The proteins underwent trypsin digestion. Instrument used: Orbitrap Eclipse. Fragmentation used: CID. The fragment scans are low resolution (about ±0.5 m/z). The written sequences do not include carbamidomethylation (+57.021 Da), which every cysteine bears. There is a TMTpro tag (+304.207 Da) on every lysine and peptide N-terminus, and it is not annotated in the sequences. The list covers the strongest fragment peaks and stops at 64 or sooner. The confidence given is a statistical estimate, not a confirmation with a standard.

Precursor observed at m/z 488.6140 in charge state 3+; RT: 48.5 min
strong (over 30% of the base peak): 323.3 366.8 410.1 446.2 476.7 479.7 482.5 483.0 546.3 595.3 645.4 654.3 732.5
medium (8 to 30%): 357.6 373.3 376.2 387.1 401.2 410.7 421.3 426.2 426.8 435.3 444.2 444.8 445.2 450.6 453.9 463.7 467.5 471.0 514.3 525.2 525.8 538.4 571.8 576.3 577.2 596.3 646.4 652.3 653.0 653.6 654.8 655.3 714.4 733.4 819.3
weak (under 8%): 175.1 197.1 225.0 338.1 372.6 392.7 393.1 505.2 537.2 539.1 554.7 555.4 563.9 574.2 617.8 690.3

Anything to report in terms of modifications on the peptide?
Nope.

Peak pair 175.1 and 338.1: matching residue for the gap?
The interval measures 163.0 and matches tyrosine (Y), residue mass 163.1.

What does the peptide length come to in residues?
A total of 11 residues.

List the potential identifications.
ALGVSHGTVYR - near certain

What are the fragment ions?
595.3 (y5); 482.5 (precursor-18(3+)); 732.5 (b5); 366.8 (y6(2+) or b5(2+)); 645.4 (b4 or b10(2+)); 410.1 (y7(2+)); 546.3 (b3); 435.3 (b6(2+)); 463.7 (b7(2+)); 596.3 (y5 M+1); 514.3 (b8(2+)); 426.2 (b6-18(2+)); 819.3 (y7); 733.4 (b5 M+1); 538.4 (y4); 714.4 (y6-18 or b5-18); 376.2 (b1); 175.1 (y1); 563.9 (b9(2+)); 338.1 (y2)

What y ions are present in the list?
y1, y2, y4, y5 and y7.

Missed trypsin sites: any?
No.

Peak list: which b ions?
b1, b3, b5, b6, b7, b8 and b9.

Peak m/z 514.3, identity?
The peak at m/z 514.3 is b8(2+): the first 8 residues (ALGVSHGT), charge 2+.